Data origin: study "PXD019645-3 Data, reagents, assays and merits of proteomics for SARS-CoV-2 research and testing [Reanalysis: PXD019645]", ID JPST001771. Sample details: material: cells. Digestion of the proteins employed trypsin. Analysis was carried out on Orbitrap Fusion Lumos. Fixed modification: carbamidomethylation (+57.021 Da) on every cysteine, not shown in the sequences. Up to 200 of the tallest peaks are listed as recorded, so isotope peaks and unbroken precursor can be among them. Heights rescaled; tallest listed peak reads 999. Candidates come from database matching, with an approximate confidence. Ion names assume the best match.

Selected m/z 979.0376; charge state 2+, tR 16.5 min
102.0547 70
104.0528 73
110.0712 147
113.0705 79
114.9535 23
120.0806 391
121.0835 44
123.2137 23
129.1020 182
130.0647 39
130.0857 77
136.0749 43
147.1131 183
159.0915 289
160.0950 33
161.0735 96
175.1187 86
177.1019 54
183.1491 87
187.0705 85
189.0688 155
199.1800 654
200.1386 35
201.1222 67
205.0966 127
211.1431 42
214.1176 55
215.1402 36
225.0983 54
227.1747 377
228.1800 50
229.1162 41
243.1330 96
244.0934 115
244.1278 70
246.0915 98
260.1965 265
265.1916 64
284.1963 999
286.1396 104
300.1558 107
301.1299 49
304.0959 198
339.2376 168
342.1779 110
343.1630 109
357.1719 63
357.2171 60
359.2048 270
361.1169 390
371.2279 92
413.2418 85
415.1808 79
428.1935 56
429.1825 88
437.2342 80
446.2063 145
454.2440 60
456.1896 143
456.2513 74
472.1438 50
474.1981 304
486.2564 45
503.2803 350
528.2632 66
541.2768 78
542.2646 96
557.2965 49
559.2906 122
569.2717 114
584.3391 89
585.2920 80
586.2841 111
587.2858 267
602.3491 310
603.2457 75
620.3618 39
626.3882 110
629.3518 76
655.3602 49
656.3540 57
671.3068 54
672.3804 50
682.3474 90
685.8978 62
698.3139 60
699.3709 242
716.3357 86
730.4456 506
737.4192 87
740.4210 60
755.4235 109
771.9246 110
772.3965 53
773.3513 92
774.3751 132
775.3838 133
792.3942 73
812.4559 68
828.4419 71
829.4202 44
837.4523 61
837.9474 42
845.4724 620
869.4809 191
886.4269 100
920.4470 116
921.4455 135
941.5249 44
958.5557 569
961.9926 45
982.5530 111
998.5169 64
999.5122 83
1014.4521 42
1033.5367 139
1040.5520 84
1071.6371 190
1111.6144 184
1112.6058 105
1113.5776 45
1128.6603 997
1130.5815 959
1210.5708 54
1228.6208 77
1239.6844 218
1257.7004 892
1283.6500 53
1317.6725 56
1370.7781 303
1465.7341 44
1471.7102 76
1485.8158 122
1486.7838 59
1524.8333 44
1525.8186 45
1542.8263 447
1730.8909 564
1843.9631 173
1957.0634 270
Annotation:
| m/z | ion |
|---|---|
| 147.1131 | y1 +K |
| 260.1965 | y2 +L |
| 503.2803 | y4 +NE |
| 602.3491 | y5 +V |
| 730.4456 | y6 +K |
| 845.4724 | y7 +D |
| 958.5557 | y8 +I |
| 1071.6371 | y9 +L |
| 1128.6603 | y10 +G |
| 1257.7004 | y11 +E |
| 629.3518 | y11++ |
| 1370.7781 | y12 +I |
| 685.8978 | y12++ |
| 1485.8158 | y13 +D |
| 1542.8263 | y14 +G |
| 771.9246 | y14++ |
| 837.4523 | y15++ +M |
| 1730.8909 | y16 +G |
| 1843.9631 | y17 +L |
| 227.1747 | b2 +LL |
| 284.1963 | b3 +G |
| 587.2858 | b6 +MGD |
| 829.4202 | b8 +IE |
| 886.4269 | b9 +G |
| 999.5122 | b10 +L |
| 129.1020 | y1-H2O |
| 130.0857 | y1-NH3 |
| 371.2279 | y3-H2O |
| 486.2564 | y4-NH3 |
| 584.3391 | y5-H2O |
| 828.4419 | y7-NH3 |
| 941.5249 | y8-NH3 |
| 1239.6844 | y11-H2O |
| 1524.8333 | y14-H2O |
| 1525.8186 | y14-NH3 |
| 454.2440 | b5-H2O |
| 569.2717 | b6-H2O |
| 682.3474 | b7-H2O |
| 199.1800 | a2 |
| 559.2906 | a6 |
| 1957.0634 | prec |
| 161.0735 | GM-CO internal |
| 187.0705 | EG internal |
| 189.0688 | GM internal |
| 201.1222 | DI-CO internal |
| 214.1176 | VN internal |
| 215.1402 | IE-CO internal |
| 229.1162 | DI internal |
| 243.1330 | IE internal |
| 244.0934 | NE internal |
| 244.1278 | DK internal |
| 246.0915 | GMG internal |
| 286.1396 | GDI internal |
| 300.1558 | IEG internal |
| 304.0959 | MGD internal |
| 343.1630 | VNE internal |
| 361.1169 | GMGD internal |
| 413.2418 | IEGL internal |
| 415.1808 | GDIE internal |
| 102.0547 | immonium E |
| 104.0528 | immonium M |
| 228.1800 | b2 isotope |
| 837.9474 | y15++ isotope |
Peptide candidates:
1. LLGMGDIEGLIDKVNELK (99%)
Monoisotopic mass: 1956.0602 Da; Neutral mass: 1956.061 Da; Order taken from the database: N15-E16